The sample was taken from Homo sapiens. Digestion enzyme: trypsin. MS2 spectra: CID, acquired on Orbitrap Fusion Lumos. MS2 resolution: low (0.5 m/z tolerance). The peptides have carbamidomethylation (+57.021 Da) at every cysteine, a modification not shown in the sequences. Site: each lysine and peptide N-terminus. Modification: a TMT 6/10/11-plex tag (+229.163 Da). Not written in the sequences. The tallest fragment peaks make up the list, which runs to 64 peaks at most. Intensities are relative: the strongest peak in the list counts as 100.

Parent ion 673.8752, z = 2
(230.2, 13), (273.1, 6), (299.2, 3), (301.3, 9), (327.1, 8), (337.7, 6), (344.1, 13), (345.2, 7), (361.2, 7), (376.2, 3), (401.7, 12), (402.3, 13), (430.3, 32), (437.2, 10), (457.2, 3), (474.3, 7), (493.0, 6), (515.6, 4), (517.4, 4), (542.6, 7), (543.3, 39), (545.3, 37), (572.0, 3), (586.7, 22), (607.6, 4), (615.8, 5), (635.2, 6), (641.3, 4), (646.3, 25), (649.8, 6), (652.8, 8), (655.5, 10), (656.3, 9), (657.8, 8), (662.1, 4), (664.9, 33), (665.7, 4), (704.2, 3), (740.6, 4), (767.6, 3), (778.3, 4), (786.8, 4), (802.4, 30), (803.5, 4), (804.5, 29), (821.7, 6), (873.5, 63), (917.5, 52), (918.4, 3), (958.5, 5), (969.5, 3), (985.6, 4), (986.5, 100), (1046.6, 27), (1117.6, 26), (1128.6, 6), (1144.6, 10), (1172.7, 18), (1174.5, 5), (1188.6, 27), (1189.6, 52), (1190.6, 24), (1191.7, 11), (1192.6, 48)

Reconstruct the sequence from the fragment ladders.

The precursor is at m/z 673.8752, its charge is 2+, and its neutral mass is 1345.736 Da.

y ladder, read from the C-terminal end, beginning with water plus a proton (19.018):
y2 361.2: +342.2 = tentatively R + W, order unknown
y3 474.3: +113.1 = L/I
y4 545.3: +71.0 = A
y6 804.5: +259.2 = tentatively C(+57.02) + V, or M + Q, order unknown
y7 917.5: +113.0 = L/I
y8 1046.6: +129.1 = E
Step from the final y ion to the whole peptide (MH+): 300.1 = A with the terminal +229.16

The b-ion series, read from the N-terminus, with a start of 1.007 (one proton):
b1 301.3: +300.3 = A with the terminal +229.16
b2 430.3: +129.0 = E
b3 543.3: +113.0 = L/I
b5 802.4: +259.1 = tentatively C(+57.02) + V, or M + Q, order unknown
b6 873.5: +71.1 = A
b7 986.5: +113.0 = L/I
b8 1172.7: +186.2 = W
Spacing between the final b ion and MH+ minus water: 156.0 = R

Partial sequence: AEL(259.1 Da)ALWR. L = Leu or Ile.

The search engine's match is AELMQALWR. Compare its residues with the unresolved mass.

- MQ: calculated 259.099, observed 259.1
Whole peptide: calculated 1345.738 Da, measured 1345.736.

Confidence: 0.99
Peak annotations:
986.5	b7
873.5	b6
917.5	y7
543.3	b3
545.3	y4
664.9	precursor-H2O²⁺
430.3	b2
802.4	b5
804.5	y6
1046.6	y8
1172.7	b8
344.1	y2-NH3
402.3	a2
301.3	b1
474.3	y3
361.2	y2
803.5	b5 13C
969.5	b7-NH3
918.4	y7 13C
457.2	y3-NH3